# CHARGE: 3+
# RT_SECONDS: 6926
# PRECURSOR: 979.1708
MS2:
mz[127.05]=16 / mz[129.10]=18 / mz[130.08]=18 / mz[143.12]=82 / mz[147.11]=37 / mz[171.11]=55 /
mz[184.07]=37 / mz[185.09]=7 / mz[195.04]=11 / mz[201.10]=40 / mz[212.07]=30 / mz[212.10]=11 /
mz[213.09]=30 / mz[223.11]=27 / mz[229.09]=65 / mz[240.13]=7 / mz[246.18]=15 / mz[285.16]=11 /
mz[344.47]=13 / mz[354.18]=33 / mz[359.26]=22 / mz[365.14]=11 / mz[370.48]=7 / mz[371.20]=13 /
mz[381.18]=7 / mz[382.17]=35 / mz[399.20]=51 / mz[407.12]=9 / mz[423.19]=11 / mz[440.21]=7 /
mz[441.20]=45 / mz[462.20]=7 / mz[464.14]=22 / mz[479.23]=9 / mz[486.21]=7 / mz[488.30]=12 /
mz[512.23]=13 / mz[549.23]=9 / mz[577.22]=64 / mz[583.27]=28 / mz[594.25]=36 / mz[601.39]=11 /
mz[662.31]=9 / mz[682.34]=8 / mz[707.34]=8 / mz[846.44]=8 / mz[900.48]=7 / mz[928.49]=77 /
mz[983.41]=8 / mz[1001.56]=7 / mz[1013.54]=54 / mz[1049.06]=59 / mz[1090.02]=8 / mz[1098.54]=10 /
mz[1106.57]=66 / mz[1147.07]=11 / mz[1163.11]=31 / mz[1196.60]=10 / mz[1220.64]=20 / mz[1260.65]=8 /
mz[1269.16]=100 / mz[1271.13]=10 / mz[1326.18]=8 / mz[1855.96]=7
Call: GLNNPDLDAAVGEDLAQQLRDELELVK (confidence 99%)
Mods: none
Molecular formula: C125H207N35O46
Calculated monoisotopic mass: 2934.4934 Da
Bond coverage: 15 of 26
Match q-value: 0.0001
Source protein: Peptide chain release factor 3 (prfC, P0A7I6)
Protein positions: 209-235
Neutral mass: 2934.491 Da
Order not shown by the fragments: G1-L2, A10-V11, G12-L19, R20-E22
Annotated peaks:
1269.16,y23++
143.12,a2
928.49,y16++
1106.57,y20++
229.09,int. NN
1049.06,y19++
171.11,b2
1013.54,y18++
399.20,b4
441.20,int. PDLD
201.10,int. NN-CO
147.11,y1
594.25,b6-NH3
382.17,b4-NH3
1163.11,y21++
213.09,int. PD
583.27,int. PDLDAA
359.26,y3
1220.64,y22++
130.08,y1-NH3
246.18,y2
512.23,int. PDLDA
371.20,a4
488.30,y4
601.39,y5
285.16,b3
212.10,int. NP
479.23,b5-NH3
707.34,b7-NH3
1326.18,y24++
1260.65,y23-NH3++
1855.96,y16
1001.56,y8
440.21,int. NPDL
381.18,b4-H2O

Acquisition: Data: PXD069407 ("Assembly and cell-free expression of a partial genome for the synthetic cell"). The sample: material: cell-free expression reaction (PURE system); time: 16 h at 37 °C; extract: tryptic digest. Peptides were generated by digestion with trypsin. What were the spectra measured on? Q Exactive.